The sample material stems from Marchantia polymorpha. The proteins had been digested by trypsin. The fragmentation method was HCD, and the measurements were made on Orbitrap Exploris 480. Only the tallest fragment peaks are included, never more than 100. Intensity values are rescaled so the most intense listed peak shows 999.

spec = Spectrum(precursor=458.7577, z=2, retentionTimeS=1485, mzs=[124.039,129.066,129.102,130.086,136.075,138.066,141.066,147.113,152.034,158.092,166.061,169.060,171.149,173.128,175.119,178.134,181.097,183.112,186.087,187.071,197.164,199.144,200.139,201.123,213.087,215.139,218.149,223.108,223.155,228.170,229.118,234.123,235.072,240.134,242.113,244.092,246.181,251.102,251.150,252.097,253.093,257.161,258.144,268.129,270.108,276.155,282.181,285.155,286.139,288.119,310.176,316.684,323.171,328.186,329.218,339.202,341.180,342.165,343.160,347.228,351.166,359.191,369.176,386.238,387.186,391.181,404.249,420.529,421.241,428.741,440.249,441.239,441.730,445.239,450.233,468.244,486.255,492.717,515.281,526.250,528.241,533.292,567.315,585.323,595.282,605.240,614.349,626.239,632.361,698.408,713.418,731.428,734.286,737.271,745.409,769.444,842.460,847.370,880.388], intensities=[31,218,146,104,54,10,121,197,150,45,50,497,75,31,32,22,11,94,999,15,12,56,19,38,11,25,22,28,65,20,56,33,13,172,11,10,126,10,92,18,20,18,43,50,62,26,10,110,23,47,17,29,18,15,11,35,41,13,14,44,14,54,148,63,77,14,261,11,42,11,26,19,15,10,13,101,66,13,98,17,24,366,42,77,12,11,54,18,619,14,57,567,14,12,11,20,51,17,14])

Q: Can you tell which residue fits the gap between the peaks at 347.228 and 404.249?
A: It works out to 57.021, which fits glycine (G) (residue mass 57.021).

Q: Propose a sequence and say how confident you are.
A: GQVVEGTVK (confidence 99%)

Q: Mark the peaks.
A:
147.113: y1
246.181: y2
347.228: y3
404.249: y4
533.292: y5
632.361: y6
316.684: y6++
731.428: y7
186.087: b2
285.155: b3
129.102: y1-H2O
130.086: y1-NH3
228.170: y2-H2O
329.218: y3-H2O
386.238: y4-H2O
515.281: y5-H2O
258.144: y5-H2O++
614.349: y6-H2O
713.418: y7-H2O
842.460: y8-NH3
421.241: y8-H2O++
169.060: b2-NH3
268.129: b3-NH3
158.092: a2
257.161: a3
171.149: int(VV-CO)
173.128: int(TV-CO)
183.112: int(TV-H2O)
187.071: int(EG)
199.144: int(VV)
201.123: int(TV)
229.118: int(VE)
270.108: int(EGT-H2O)
286.139: int(VEG)
288.119: int(EGT)
310.176: int(VVE-H2O)
328.186: int(VVE)
387.186: int(VEGT)

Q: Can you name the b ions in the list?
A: b2 and b3.

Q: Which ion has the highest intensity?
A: That's b2 at m/z 186.087, in other words the first 2 residues (GQ), charge 1+.